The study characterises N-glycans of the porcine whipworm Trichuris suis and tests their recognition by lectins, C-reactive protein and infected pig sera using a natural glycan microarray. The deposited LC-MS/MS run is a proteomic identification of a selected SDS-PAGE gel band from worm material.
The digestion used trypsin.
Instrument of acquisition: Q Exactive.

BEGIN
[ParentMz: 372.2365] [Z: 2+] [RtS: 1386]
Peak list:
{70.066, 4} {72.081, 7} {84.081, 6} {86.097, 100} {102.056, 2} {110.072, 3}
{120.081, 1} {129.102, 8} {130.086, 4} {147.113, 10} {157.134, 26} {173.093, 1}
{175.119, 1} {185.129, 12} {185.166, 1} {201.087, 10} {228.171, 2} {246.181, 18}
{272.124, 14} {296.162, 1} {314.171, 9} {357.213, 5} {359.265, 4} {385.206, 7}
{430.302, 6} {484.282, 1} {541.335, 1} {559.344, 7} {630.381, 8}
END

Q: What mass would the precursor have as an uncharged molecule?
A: In daltons, 742.458, from (m/z − 1.00728) × 2.

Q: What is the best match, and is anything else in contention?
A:
1. LAEAIVK (0.99)

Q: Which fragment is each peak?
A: 147.113 (y1), 246.181 (y2), 359.265 (y3), 430.302 (y4), 559.344 (y5), 630.381 (y6), 185.129 (b2), 314.171 (b3), 385.206 (b4), 129.102 (y1-H2O), 130.086 (y1-NH3), 228.171 (y2-H2O), 541.335 (y5-H2O), 296.162 (b3-H2O), 157.134 (a2), 357.213 (a4), 173.093 (internal-AE-CO), 201.087 (internal-AE), 272.124 (internal-AEA), 72.081 (immonium V), 84.081 (immonium K-NH3), 86.097 (immonium L/I), 102.056 (immonium E)

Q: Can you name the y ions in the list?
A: y1, y2, y3, y4, y5 and y6.